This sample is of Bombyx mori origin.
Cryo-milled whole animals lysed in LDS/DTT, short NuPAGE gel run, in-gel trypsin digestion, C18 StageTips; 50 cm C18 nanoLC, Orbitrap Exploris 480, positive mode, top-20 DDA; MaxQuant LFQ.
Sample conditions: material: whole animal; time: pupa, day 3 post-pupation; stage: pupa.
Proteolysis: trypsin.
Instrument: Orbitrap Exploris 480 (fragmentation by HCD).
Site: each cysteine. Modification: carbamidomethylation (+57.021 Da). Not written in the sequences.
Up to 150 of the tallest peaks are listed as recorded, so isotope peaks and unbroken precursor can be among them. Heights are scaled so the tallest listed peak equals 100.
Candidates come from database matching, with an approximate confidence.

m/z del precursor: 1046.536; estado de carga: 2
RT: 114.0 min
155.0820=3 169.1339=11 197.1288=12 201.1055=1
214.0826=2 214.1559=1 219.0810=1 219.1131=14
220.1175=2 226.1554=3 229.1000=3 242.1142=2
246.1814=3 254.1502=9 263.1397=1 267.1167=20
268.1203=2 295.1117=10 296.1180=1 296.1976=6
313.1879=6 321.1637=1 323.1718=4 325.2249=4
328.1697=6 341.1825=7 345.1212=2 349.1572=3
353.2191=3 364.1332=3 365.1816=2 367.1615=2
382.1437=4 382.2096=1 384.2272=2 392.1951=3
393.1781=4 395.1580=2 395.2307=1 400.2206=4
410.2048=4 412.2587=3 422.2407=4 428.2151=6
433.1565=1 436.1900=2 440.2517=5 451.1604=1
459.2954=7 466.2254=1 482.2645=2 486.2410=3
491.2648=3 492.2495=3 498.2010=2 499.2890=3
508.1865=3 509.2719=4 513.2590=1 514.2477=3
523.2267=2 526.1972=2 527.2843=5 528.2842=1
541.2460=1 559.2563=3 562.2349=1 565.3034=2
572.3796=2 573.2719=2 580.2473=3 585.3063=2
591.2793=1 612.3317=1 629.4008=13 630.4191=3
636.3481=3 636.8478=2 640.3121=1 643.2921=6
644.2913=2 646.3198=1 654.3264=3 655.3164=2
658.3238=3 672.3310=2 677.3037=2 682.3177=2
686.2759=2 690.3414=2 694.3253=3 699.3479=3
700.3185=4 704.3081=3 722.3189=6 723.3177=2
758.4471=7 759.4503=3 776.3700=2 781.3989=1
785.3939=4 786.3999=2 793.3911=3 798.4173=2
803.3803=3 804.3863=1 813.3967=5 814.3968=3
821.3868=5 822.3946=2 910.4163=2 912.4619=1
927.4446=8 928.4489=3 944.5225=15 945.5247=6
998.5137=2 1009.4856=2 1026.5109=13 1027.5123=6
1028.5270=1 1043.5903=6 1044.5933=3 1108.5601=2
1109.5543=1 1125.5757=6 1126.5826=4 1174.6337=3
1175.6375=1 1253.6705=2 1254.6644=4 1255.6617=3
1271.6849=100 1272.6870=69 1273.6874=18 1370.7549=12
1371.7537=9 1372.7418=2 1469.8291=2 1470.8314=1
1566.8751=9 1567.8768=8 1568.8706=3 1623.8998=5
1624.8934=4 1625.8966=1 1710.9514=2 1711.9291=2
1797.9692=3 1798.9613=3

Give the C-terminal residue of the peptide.
That is lysine (K).

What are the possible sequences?
#1 YMSSGPVVPMVWEGLNVVK, probability 99%

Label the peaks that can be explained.
155.0820 internal-GP | 169.1339 internal-PV-CO | 197.1288 internal-PV | 201.1055 internal-PM-CO | 219.0810 internal-MS | 229.1000 internal-PM | 242.1142 internal-SGP | 246.1814 y2 | 254.1502 internal-GPV | 267.1167 a2 | 268.1203 a2 M+1 | 295.1117 b2 | 296.1180 b2 M+1 | 296.1976 internal-PVV | 313.1879 internal-NVV | 328.1697 internal-VPM | 341.1825 internal-SGPV | 353.2191 internal-GPVV | 364.1332 b3-H2O | 382.1437 b3 | 384.2272 internal-GLNV | 451.1604 b4-H2O | 459.2954 y4 | 498.2010 a5 | 508.1865 b5-H2O | 514.2477 internal-PMVW | 526.1972 b5 | 572.3796 y5 | 629.4008 y6 | 636.3481 y11(2+) | 636.8478 y11(2+) M+1 | 643.2921 internal-PMVWE | 644.2913 internal-PMVWE M+1 | 694.3253 a7 | 700.3185 internal-PMVWEG | 704.3081 b7-H2O | 722.3189 b7 | 723.3177 b7 M+1 | 758.4471 y7 | 759.4503 y7 M+1 | 793.3911 a8 | 803.3803 b8-H2O | 804.3863 b8-H2O M+1 | 821.3868 b8 | 822.3946 b8 M+1 | 944.5225 y8 | 945.5247 y8 M+1 | 1043.5903 y9 | 1044.5933 y9 M+1 | 1174.6337 y10 | 1175.6375 y10 M+1 | 1253.6705 y11-H2O | 1254.6644 y11-NH3 | 1255.6617 y11-NH3 M+1 | 1271.6849 y11 | 1272.6870 y11 M+1 | 1273.6874 y11 M+2 | 1370.7549 y12 | 1371.7537 y12 M+1 | 1469.8291 y13 | 1470.8314 y13 M+1 | 1566.8751 y14 | 1567.8768 y14 M+1 | 1568.8706 y14 M+2 | 1623.8998 y15 | 1624.8934 y15 M+1 | 1625.8966 y15 M+2 | 1710.9514 y16 | 1797.9692 y17 | 1798.9613 y17 M+1

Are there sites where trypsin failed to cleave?
None.

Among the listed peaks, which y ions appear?
y2, y4, y5, y6, y7, y8, y9, y10, y11, y12, y13, y14, y15, y16 and y17.

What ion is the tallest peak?
The peak at m/z 1271.6849 is the ion y11, which here means the last 11 residues (PMVWEGLNVVK), charge 1+.